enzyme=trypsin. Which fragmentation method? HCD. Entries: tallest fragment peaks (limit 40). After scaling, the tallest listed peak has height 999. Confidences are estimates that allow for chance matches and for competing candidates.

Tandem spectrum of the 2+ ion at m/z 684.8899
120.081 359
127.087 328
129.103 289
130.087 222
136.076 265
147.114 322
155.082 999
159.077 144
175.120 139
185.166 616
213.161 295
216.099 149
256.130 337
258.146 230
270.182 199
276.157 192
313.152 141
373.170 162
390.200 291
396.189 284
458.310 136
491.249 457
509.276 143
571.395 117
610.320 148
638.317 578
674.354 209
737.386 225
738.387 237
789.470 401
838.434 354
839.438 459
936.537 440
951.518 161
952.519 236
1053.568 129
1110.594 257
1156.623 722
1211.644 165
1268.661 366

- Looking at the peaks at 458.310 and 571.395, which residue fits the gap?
  The gap amounts to 113.085; the matching residue is leucine or isoleucine (L/I) at residue mass 113.084.

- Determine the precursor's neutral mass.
  Subtract 1.00728 from the m/z and multiply the result by 2: 1367.765 Da.

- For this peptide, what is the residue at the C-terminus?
  That is arginine (R).

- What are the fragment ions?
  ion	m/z
imm F	120.081
imm Y	136.076
y1	175.120
a2	185.166
b2	213.161
b3	270.182
y4	458.310
y5	571.395
y7	789.470
y8	936.537
y10	1156.623

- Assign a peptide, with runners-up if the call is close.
  VLGYFSMIGLLR
Match probability: 0.99

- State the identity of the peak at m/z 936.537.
  You are looking at y8 at m/z 936.537, which corresponds to the last 8 residues (FSMIGLLR), charge 1+.

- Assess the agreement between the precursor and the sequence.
  The calculated m/z is 684.8890, so the error is +1.3 ppm.

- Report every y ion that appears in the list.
  y1, y4, y5, y7, y8 and y10.